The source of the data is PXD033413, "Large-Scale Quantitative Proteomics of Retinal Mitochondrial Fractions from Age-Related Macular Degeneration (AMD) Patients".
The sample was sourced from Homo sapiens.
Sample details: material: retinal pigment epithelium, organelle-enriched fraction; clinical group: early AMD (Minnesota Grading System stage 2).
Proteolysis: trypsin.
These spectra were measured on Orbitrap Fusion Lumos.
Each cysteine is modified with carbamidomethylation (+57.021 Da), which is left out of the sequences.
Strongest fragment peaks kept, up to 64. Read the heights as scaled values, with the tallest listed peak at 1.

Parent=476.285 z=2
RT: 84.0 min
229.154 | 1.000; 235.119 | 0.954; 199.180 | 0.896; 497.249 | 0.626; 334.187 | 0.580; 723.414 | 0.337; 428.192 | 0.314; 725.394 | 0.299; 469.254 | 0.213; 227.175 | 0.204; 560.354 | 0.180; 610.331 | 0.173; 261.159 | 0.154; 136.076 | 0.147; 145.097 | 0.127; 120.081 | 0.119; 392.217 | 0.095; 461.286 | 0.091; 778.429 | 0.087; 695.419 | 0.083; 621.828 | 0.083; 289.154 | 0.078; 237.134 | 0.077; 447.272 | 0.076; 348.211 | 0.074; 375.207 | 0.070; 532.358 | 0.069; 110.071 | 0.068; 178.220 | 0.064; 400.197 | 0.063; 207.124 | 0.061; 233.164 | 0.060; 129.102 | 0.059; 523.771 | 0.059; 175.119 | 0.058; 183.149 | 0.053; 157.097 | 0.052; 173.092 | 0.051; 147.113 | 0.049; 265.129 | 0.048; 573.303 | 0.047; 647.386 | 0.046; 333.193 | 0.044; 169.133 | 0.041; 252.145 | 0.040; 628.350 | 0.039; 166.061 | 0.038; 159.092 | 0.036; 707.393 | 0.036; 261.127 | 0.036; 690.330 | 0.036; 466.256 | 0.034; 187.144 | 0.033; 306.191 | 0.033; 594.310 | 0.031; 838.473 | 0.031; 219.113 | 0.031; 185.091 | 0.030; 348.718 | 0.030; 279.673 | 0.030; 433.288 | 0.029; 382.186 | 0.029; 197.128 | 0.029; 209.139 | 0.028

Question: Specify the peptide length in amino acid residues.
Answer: It contains 8 residues.

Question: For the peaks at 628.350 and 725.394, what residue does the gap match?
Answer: Difference 97.044, in line with proline (P) (residue mass 97.053).

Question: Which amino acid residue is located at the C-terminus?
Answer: The residue is leucine or isoleucine (L/I).

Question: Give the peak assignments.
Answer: y2 +PI at 229.154, y3 +Y at 392.217, y5 +HV at 628.350, y6 +P at 725.394, y7 +L at 838.473, b2 +IL at 227.175, b4 +PH at 461.286, b5 +V at 560.354, b6 +Y at 723.414, a2 at 199.180, a4 at 433.288, a5 at 532.358, a6 at 695.419, internal PHV at 334.187, internal HVY at 400.197, internal LPHV at 447.272, internal PHVY at 497.249, immonium H at 110.071, immonium Y at 136.076

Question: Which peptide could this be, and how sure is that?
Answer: ILPHVYPI - near certain

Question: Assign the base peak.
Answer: m/z 229.154 = y2; the last 2 residues (PI), charge 1+.

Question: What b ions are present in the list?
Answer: b2, b4, b5 and b6.

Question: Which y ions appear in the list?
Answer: y2, y3, y5, y6 and y7.